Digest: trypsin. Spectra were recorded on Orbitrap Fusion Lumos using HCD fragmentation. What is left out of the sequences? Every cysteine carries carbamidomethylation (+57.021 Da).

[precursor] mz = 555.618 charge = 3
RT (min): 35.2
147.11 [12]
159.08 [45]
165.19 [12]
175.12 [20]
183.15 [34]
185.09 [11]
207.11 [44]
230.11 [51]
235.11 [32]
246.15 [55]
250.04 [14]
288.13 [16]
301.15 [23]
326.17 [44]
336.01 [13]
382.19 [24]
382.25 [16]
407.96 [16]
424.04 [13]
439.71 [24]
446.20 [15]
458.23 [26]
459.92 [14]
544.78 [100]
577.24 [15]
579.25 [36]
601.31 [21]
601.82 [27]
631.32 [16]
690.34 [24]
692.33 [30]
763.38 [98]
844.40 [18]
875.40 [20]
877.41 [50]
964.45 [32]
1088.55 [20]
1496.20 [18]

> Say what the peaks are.
175.12 = y1 +R, 246.15 = y2 +A, 458.23 = y4 +PD, 763.38 = y7 +PAH, 382.19 = y7++, 439.71 = y8++ +D, 1088.55 = y10 +PI, 544.78 = y10++, 601.31 = y11++ +L, 159.08 = b2 +TG, 230.11 = b3 +A, 301.15 = b4 +A, 446.20 = b5-H2O, 207.11 = int. AY-CO, 235.11 = int. AY, 326.17 = int. PID, 631.32 = int. PIDPAH, 601.82 = y11++ isotope

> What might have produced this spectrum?
TGAAYLPIDPAHPDAR - 99%